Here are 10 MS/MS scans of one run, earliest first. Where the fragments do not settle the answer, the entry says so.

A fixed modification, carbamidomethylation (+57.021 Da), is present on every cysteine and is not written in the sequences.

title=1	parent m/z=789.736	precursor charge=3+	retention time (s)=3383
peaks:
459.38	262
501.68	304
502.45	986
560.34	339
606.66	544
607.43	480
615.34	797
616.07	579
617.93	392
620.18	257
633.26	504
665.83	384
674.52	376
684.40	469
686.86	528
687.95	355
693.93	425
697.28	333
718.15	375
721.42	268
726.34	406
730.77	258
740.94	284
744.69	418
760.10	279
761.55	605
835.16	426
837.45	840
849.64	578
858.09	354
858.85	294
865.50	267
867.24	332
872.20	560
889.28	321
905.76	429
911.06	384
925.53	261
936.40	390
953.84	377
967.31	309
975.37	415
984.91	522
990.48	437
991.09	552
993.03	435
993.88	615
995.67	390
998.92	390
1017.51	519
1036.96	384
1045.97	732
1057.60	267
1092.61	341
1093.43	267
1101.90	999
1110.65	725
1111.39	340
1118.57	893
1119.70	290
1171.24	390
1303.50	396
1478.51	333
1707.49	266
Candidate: GPVKPTGGPGGGGTQTQQQMNQLK picked at isotope +1
Probability correct: 85%
Lower-ranked matches: n/a
Peak labels: y4 502.45 | y5-H2O 615.34 | b7-NH3 620.18 | y5 633.26 | y11(2+) 674.52 | y14(2+) 760.10 | y6 761.55 | y17(2+) 865.50 | b19(2+) 867.24 | y7 889.28 | y20(2+) 993.03 | y8 1017.51 | b23(2+) 1110.65 | y9 1118.57 | y9 iso1 1119.70

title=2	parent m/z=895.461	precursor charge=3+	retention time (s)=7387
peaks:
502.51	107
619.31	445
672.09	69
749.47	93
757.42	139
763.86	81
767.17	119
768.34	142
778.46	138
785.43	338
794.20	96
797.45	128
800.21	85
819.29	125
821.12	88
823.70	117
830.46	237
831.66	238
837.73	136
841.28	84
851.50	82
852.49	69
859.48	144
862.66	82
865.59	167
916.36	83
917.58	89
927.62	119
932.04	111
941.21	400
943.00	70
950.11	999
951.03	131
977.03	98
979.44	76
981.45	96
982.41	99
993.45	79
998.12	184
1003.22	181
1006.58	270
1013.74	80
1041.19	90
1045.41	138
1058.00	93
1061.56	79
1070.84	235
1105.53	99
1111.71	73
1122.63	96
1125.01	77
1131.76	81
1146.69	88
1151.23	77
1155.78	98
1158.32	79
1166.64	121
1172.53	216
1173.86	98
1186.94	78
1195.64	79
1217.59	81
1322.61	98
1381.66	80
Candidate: VTTEIQLPSQSPVEEQSPASLSSLR picked at isotope +1
Probability correct: 85%
Lower-ranked matches: n/a
Peak labels: b7-NH3 768.34 | b7 785.43 | y15(2+) 794.20 | y8 830.46 | y9 917.58 | b17(2+) 927.62 | y18-H2O(2+) 941.21 | y18(2+) 950.11 | y19(2+) 1006.58 | y10 1045.41 | y20-H2O(2+) 1061.56 | y20(2+) 1070.84 | b21(2+) 1111.71 | b11-H2O 1166.64

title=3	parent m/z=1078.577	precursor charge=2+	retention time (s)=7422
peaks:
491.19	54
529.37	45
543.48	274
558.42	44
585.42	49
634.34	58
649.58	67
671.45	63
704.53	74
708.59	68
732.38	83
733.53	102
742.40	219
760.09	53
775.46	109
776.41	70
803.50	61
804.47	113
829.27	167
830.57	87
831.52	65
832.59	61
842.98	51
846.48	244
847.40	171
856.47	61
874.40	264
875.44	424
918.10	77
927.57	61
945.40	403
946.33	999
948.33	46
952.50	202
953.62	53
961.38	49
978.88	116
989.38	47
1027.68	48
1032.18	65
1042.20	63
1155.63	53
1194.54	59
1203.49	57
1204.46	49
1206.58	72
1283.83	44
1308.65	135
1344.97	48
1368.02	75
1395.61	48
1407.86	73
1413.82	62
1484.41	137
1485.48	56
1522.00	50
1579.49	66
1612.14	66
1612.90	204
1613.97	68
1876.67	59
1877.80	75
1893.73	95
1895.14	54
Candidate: TYQELLVNQNPIAQPLASR picked at isotope +1
Probability correct: 90%
Lower-ranked matches: n/a
Peak labels: y5 543.48 | y6 671.45 | y13(2+) 704.53 | y7 742.40 | b7-H2O 829.27 | b7-NH3 830.57 | y17(2+) 946.33 | y9 952.50 | y9 iso1 953.62 | b8 961.38 | y18(2+) 1027.68 | y11 1194.54 | b10 1203.49 | b10 iso1 1204.46 | y12 1308.65 | b12-H2O 1395.61 | y13 1407.86 | b12 1413.82 | b14 1612.90 | b14 iso1 1613.97 | b17 1893.73

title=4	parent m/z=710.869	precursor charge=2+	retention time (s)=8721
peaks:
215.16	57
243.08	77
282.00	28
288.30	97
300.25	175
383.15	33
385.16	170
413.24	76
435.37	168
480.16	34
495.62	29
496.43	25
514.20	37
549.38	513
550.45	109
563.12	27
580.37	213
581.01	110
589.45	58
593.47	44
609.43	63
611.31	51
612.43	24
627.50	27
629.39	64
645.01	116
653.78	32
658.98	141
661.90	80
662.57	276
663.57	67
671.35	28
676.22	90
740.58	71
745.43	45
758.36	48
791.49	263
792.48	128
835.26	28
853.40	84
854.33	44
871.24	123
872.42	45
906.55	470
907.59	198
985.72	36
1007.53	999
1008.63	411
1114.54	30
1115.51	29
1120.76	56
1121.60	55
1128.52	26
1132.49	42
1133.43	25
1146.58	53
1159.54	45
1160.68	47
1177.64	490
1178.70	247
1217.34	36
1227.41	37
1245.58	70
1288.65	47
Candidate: LEGLTDEINFLR picked at isotope +1
Probability correct: 90%
Lower-ranked matches: n/a
Peak labels: a2 215.16 | b2 243.08 | y2 288.30 | b3 300.25 | a4 385.16 | b4 413.24 | y3 435.37 | b5 514.20 | y4 549.38 | y4 iso1 550.45 | y10-H2O(2+) 580.37 | y10(2+) 589.45 | b6-H2O 611.31 | b6-H2O iso1 612.43 | b6 629.39 | y11-H2O(2+) 645.01 | y5 662.57 | y5 iso1 663.57 | b7 758.36 | y6 791.49 | y6 iso1 792.48 | b8-H2O 853.40 | b8-H2O iso1 854.33 | b8 871.24 | b8 iso1 872.42 | y7 906.55 | y7 iso1 907.59 | b9 985.72 | y8 1007.53 | y8 iso1 1008.63 | b10-H2O 1114.54 | y9 1120.76 | b10 1132.49 | b10 iso1 1133.43 | y10-H2O 1159.54 | y10-NH3 1160.68 | y10 1177.64 | y10 iso1 1178.70 | b11 1245.58 | y11-H2O 1288.65

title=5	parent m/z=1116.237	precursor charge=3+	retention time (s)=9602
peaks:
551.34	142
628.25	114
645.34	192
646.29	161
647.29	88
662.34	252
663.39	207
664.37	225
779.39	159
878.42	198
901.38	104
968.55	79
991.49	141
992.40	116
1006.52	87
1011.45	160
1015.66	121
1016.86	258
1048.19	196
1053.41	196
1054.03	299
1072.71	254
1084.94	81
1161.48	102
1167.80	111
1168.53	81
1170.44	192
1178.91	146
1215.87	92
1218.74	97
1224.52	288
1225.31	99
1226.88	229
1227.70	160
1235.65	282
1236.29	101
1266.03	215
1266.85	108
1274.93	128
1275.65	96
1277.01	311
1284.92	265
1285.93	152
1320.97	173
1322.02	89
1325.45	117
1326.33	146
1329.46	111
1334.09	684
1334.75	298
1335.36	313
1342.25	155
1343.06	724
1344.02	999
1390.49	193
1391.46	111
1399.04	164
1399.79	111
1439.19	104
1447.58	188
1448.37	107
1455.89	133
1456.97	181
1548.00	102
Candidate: RHTGVIPTHHQFITNERFGDLLN(+0.98)IDDTAK
Probability correct: 50%
Lower-ranked matches: RHTGVIPTHHQFITN(+0.98)ERFGDLLNIDDTAK (25%); RHTGVIPTHHQ(+0.98)FITNERFGDLLNIDDTAK (5%)
The fragments leave the site open.
Peak labels (first sequence): b5 551.34 | y6-NH3 645.34 | y6 662.34 | b6 664.37 | y17(2+) 968.55 | b22-H2O(2+) 1277.01 | b23-H2O(2+) 1334.09 | y23(2+) 1342.25 | b23(2+) 1343.06 | y24(2+) 1399.04

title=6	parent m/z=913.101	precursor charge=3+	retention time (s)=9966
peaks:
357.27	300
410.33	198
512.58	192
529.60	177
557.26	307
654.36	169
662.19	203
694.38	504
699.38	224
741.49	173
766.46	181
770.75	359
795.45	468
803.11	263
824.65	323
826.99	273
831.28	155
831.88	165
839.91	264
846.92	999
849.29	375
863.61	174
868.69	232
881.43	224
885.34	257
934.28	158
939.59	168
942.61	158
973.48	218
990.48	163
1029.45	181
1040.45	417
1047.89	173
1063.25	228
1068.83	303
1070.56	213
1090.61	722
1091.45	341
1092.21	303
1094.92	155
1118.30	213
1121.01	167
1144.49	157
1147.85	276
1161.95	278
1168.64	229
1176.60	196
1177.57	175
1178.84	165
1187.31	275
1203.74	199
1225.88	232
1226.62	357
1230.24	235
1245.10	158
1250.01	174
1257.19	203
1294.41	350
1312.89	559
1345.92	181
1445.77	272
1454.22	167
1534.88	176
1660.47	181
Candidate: ASGDLIPWTVSEQFQ(+0.98)DPDFGGLSGGR
Probability correct: 20%
Lower-ranked matches: ASGDLIPWTVSEQFQDPDFGGLSGGR picked at isotope +1 (15%); VEKDENYVNAIMQLGSIM(+15.99)EHCIK (10%)
Peak labels (first sequence): b6 557.26 | b7 654.36 | y14(2+) 741.49 | b14(2+) 766.46 | b15(2+) 831.28 | y16(2+) 849.29 | b10 1040.45 | y21(2+) 1147.85

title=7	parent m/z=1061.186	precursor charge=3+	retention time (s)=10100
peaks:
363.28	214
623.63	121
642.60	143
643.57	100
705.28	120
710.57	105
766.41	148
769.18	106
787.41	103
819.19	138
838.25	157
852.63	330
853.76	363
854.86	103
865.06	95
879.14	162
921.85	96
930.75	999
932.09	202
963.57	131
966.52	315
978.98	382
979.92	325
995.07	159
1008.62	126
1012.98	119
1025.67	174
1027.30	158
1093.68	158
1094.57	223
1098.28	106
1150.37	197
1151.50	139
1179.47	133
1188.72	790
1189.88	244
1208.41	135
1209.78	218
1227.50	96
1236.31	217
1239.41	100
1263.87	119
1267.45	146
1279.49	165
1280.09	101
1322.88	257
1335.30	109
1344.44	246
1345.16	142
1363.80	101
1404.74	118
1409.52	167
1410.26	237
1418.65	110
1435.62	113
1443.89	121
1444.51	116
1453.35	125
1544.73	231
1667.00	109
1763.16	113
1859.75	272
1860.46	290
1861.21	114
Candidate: SEEMQTVQQEQLLQETQALQQSFLSEK picked at isotope +1
Probability correct: 55%
Lower-ranked matches: SEEMQTVQQEQLLQETQ(+0.98)ALQQSFLSEK (25%)
The extra dalton could be deamidation or an isotope peak.
Peak labels (first sequence): y3 363.28 | y6 710.57 | b7-H2O 787.41 | y14(2+) 819.19 | y7 838.25 | y16(2+) 932.09 | y8 966.52 | y20(2+) 1188.72 | b21(2+) 1236.31 | y24(2+) 1418.65 | b25-H2O(2+) 1444.51 | b25(2+) 1453.35 | b13 1544.73

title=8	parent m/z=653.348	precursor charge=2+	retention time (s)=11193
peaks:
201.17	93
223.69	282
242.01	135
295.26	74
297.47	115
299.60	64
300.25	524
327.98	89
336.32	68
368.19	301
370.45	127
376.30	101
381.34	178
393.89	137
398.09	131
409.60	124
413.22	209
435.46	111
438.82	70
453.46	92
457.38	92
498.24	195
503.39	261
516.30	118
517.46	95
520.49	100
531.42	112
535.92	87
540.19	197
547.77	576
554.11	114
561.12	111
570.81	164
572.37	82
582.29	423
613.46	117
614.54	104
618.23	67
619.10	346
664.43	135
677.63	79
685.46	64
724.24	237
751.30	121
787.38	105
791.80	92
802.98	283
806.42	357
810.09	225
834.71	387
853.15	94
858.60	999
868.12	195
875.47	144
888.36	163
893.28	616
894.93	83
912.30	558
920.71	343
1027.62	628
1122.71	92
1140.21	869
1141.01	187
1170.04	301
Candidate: LWISNGGLADIF
Probability correct: 99%
Lower-ranked matches: n/a
Peak labels: b2 300.25 | b3 413.22 | y6-NH3 618.23 | y8 806.42 | y9-H2O 875.47 | y9 893.28 | b9 912.30 | b10 1027.62 | b11-H2O 1122.71

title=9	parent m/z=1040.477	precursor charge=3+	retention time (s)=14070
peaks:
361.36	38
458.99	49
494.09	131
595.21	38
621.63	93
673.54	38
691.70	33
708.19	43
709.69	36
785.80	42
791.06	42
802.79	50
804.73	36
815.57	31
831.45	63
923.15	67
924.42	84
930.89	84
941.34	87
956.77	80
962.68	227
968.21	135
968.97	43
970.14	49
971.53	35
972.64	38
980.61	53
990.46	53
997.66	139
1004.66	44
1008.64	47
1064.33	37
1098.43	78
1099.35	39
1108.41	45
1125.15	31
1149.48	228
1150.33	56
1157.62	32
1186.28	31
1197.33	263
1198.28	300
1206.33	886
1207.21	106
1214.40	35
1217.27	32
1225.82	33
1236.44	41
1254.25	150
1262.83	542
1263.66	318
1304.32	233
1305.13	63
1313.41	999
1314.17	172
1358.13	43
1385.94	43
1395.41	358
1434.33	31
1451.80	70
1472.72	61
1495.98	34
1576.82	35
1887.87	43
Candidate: DTNYTLNTDSLDWALYDHLMDFLADR picked at isotope +1
Probability correct: 75%
Lower-ranked matches: DTNYTLN(+0.98)TDSLDWALYDHLMDFLADR (10%)
The extra dalton could be deamidation or an isotope peak.
Peak labels (first sequence): b4 494.09 | b5 595.21 | b6 708.19 | b8 923.15 | y23-NH3(3+) or y23-H2O(3+) 924.42 | y15(2+) 941.34 | y24(3+) 968.21 | y16(2+) 997.66 | y18(2+) 1098.43 | b10-NH3 1108.41 | b10 1125.15 | y19(2+) 1149.48 | y20-H2O(2+) or y20-NH3(2+) 1197.33 | y20(2+) 1206.33 | y10-H2O 1214.40 | y21(2+) 1262.83 | y22-H2O(2+) or y22-NH3(2+) 1304.32 | y22(2+) 1313.41 | y11 1395.41 | y24(2+) 1451.80 | b25(2+) 1472.72

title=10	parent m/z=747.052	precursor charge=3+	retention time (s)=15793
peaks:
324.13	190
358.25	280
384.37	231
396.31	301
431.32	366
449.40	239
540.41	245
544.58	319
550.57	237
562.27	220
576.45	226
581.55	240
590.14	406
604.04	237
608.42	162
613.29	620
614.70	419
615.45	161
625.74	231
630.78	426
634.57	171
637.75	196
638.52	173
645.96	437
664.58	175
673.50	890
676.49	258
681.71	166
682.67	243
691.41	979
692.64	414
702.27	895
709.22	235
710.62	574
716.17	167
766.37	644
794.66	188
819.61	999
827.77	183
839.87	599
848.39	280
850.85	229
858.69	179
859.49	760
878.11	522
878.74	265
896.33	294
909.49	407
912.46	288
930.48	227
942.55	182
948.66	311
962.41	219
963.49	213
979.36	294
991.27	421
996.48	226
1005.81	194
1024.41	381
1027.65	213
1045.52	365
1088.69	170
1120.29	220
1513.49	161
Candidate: no peptide assigned

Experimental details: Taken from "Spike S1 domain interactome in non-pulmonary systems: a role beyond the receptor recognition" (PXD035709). Species sampled: Homo sapiens. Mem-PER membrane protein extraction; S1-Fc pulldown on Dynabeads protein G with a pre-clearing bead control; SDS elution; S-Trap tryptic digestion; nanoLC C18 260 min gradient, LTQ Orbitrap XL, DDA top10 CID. The digest was prepared with trypsin. Fragmentation was carried out by CID. Fragment tolerance: 0.5 m/z.